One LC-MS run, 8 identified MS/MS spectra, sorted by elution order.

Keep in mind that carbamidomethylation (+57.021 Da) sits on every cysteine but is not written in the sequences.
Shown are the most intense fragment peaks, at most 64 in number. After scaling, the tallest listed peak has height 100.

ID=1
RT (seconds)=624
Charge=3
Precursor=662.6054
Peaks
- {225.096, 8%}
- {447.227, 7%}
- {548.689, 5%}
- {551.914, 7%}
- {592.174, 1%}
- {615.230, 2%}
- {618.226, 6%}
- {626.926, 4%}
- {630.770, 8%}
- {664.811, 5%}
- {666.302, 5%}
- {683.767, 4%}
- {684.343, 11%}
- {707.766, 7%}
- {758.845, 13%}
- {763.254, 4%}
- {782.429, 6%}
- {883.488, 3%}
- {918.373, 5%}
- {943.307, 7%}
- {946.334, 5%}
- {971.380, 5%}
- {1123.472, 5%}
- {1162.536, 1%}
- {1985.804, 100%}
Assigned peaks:
- 447.227: y4
- 551.914: y15+++
- 666.302: y12++
- 758.845: y14++
- 782.429: y7
- 883.488: y8
- 943.307: b9
Best match: GCDHGQCGACTVHVNGTR [90%]
Intensity explained: 21%
Backbone bonds with an ion: 7 of 17
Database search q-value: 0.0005
Taxon: Flavobacterium johnsoniae

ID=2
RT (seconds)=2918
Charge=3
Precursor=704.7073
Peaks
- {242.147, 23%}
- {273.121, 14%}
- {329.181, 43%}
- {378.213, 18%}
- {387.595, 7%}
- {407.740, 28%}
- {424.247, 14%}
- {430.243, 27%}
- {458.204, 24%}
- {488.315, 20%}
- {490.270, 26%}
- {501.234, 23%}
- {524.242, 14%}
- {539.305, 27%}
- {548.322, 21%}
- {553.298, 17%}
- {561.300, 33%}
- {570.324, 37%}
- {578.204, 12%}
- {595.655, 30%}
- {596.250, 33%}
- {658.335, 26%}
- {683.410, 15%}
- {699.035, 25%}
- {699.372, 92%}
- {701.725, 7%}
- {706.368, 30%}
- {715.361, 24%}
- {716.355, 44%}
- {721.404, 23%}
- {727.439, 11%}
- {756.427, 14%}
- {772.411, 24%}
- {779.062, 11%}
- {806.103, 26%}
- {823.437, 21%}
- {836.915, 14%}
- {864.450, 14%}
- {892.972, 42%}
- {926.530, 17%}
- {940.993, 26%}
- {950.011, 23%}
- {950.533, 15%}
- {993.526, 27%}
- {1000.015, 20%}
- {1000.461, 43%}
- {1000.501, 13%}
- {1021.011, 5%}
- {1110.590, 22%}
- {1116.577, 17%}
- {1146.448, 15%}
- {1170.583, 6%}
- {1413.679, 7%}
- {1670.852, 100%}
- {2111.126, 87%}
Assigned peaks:
- 329.181: b3
- 553.298: b5-NH3
- 561.300: y5
- 570.324: b5
- 658.335: y12++
- 683.410: b6
- 699.035: precursor-NH3+++
- 715.361: y13++
- 1000.461: y9-NH3
- 1116.577: y10
- 1170.583: y11-NH3
- 1670.852: y15
Best match: QSLIQINQAVQAQENKGDK [90%]
Intensity explained: 28%
Backbone bonds with an ion: 7 of 18
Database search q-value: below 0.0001
Taxon: Flavobacterium johnsoniae

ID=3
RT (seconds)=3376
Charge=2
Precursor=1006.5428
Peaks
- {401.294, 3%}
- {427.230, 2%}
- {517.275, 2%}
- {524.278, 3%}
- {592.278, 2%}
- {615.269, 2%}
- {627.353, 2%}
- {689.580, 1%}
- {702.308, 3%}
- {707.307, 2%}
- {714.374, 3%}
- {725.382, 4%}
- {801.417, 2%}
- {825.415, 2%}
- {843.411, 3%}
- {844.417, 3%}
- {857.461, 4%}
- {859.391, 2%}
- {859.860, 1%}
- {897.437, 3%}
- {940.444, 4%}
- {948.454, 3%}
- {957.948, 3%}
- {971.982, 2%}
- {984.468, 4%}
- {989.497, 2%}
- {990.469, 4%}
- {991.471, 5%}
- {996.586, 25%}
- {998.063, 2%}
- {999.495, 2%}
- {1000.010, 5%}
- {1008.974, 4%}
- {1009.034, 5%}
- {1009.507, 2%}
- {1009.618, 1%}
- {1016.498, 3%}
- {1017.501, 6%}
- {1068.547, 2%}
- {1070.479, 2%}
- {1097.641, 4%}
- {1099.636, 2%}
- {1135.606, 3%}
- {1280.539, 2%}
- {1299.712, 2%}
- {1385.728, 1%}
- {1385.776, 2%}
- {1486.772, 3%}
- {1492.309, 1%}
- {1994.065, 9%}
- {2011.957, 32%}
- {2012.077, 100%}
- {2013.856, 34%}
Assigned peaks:
- 401.294: y3
- 427.230: b5
- 627.353: b7
- 714.374: b8
- 801.417: b9
- 857.461: y17++
- 897.437: b10-H2O
- 996.586: y10
- 1016.498: b11
- 1097.641: y11
- 1385.728: y14
- 1486.772: y15
- 2012.077: precursor
Best match: AAGVQVTSSNTPGGTPSVIIR [90%]
Intensity explained: 47%
Backbone bonds with an ion: 9 of 20
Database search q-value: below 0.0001
Taxon: Flavobacterium johnsoniae

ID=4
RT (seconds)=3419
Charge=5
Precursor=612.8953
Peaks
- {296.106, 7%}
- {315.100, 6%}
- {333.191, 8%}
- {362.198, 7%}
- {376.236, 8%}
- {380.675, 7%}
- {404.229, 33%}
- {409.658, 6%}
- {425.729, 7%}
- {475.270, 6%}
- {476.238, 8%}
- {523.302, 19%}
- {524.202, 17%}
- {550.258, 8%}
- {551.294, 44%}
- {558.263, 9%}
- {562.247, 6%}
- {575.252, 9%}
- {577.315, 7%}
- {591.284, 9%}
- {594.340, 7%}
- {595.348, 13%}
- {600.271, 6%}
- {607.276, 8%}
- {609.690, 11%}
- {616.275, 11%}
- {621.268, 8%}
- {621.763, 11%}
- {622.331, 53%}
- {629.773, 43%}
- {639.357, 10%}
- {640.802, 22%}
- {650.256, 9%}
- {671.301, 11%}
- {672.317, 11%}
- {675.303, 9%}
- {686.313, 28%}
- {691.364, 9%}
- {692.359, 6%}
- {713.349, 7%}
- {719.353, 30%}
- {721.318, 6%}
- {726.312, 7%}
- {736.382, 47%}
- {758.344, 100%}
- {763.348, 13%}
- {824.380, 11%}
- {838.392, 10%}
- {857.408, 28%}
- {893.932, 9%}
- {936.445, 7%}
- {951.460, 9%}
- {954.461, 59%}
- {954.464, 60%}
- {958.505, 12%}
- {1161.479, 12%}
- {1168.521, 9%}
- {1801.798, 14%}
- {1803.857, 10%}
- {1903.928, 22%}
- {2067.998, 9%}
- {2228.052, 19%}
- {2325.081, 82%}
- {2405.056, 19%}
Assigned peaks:
- 362.198: y3
- 376.236: a4
- 404.229: b4
- 523.302: a5
- 551.294: b5
- 594.340: a6
- 622.331: b6
- 650.256: int PCYTQ
- 671.301: y6
- 713.349: y13++
- 719.353: b7-NH3
- 736.382: b7
- 758.344: y7
- 763.348: int PCYTQI
- 857.408: y8
- 893.932: y16-NH3++
- 936.445: y9-H2O
- 954.464: y9
- 1803.857: y16
- 2067.998: y18
- 2228.052: y19
- 2325.081: y20
Best match: KGAFFANPCYTQIHPTCIPVSGDHQSK [99%]
Intensity explained: 54%
Backbone bonds with an ion: 13 of 26
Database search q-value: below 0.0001

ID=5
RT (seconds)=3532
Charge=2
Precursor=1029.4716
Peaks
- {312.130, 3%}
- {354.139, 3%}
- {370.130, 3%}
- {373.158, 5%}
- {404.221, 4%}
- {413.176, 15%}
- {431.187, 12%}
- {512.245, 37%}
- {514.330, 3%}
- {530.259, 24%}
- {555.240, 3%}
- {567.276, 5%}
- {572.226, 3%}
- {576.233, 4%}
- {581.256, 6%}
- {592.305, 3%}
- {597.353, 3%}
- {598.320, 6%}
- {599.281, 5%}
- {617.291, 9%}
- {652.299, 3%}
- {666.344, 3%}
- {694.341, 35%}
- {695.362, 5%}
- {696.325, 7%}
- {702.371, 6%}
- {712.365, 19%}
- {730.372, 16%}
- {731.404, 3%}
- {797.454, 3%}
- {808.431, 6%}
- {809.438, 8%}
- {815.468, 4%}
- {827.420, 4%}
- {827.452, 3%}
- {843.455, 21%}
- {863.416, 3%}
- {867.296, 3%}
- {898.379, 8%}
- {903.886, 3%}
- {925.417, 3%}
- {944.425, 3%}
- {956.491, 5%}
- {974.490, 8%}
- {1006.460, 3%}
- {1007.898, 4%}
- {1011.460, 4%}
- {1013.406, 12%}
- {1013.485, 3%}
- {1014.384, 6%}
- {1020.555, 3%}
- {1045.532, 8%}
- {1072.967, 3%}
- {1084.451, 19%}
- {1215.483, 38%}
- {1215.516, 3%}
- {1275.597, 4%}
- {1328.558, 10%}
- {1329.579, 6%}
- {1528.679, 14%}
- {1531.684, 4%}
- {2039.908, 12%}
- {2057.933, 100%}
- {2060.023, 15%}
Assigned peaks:
- 312.130: b3-H2O
- 404.221: y3
- 413.176: b4-H2O
- 431.187: b4
- 512.245: b5-H2O
- 530.259: b5
- 567.276: y4
- 599.281: b6-H2O
- 617.291: b6
- 696.325: y5
- 712.365: b7-H2O
- 730.372: b7
- 843.455: b8
- 898.379: y7
- 956.491: b9-H2O
- 974.490: b9
- 1013.406: y8
- 1045.532: b10
- 1084.451: y9
- 1215.483: y10
- 1275.597: b12
- 1328.558: y11
- 1528.679: y13
- 2057.933: precursor
Best match: SNQTVSLIMADDSEYEQK [99%]
Intensity explained: 66%
Backbone bonds with an ion: 12 of 17
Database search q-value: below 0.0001
Taxon: Flavobacterium johnsoniae

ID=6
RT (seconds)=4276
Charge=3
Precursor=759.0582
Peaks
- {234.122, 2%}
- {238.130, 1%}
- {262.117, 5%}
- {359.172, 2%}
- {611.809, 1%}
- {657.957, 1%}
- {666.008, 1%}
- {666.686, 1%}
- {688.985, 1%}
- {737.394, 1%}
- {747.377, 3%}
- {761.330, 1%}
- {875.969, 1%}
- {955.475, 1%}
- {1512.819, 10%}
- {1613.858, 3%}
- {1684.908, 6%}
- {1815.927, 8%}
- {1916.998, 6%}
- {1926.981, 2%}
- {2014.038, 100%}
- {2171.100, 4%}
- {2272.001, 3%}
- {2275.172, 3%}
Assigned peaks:
- 234.122: a2
- 262.117: b2
- 359.172: b3
- 1512.819: y14
- 1613.858: y15
- 1684.908: y16
- 1815.927: y17
- 1916.998: y18
- 2014.038: y19
Best match: NFPTMATPSFVANHNLSVVTK [90%]
Intensity explained: 84%
Backbone bonds with an ion: 6 of 20
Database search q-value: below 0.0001
Taxon: Flavobacterium johnsoniae

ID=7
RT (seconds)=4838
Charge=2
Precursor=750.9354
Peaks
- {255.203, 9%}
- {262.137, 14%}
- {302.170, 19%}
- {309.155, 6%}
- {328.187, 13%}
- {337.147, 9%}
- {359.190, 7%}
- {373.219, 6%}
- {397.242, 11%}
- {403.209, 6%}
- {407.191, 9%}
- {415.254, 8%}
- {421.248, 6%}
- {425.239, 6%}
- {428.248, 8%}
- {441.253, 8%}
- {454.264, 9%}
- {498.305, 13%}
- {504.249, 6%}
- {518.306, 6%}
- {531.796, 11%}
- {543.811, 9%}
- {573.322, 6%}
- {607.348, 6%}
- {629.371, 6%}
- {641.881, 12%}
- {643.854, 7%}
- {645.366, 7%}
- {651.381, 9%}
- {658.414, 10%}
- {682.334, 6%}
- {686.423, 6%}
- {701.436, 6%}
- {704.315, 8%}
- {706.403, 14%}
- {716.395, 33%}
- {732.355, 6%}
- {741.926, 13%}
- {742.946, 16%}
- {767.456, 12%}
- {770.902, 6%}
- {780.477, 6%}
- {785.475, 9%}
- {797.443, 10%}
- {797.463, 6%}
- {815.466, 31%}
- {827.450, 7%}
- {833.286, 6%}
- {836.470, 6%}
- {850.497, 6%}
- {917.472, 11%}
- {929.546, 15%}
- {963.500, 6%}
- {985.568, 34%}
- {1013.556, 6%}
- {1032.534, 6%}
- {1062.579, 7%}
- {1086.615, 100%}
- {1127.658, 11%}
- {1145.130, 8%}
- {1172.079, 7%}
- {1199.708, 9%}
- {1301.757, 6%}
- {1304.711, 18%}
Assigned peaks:
- 262.137: y2
- 302.170: b3
- 397.242: b4-H2O
- 415.254: b4
- 543.811: y10++
- 573.322: b6
- 641.881: y12-H2O++
- 716.395: y6
- 741.926: precursor-H2O++
- 767.456: b8-H2O
- 785.475: b8
- 797.443: y7-H2O
- 815.466: y7
- 985.568: y9
- 1013.556: b10
- 1086.615: y10
- 1199.708: y11
Best match: SITITGLVNNILDK [99%]
Intensity explained: 47%
Backbone bonds with an ion: 8 of 13
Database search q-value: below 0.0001
Taxon: Flavobacterium johnsoniae
Further peaks fit a co-eluting peptide: VVEIVEQVFAEIK (2+, m/z 751.93): b3 328.187, y5 607.348, y9 1062.579, y11 1304.711

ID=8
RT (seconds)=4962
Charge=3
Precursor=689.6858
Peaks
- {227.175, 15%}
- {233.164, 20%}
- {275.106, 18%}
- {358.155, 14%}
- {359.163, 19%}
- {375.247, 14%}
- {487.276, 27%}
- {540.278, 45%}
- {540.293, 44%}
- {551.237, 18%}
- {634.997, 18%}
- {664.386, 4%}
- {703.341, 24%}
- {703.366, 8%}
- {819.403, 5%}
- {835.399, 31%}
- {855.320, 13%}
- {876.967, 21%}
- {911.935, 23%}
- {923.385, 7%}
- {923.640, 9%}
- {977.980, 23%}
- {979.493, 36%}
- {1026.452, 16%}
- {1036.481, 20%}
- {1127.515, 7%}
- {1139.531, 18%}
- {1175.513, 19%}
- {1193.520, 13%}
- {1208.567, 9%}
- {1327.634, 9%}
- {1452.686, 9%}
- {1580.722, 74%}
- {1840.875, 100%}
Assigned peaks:
- 227.175: b2
- 540.293: y4
- 703.341: y5
- 911.935: y14-H2O++
- 979.493: y7
- 1580.722: y12
- 1840.875: y14
Best match: ILFIEDLDEYLYHIDR [90%]
Intensity explained: 42%
Backbone bonds with an ion: 5 of 15
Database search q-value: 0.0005

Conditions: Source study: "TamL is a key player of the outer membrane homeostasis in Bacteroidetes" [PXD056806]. Sample source (organism): Flavobacterium johnsoniae. Conditions of this sample: medium: CYE medium. Enzymatic digestion was performed using trypsin. Spectra were acquired on timsTOF Pro.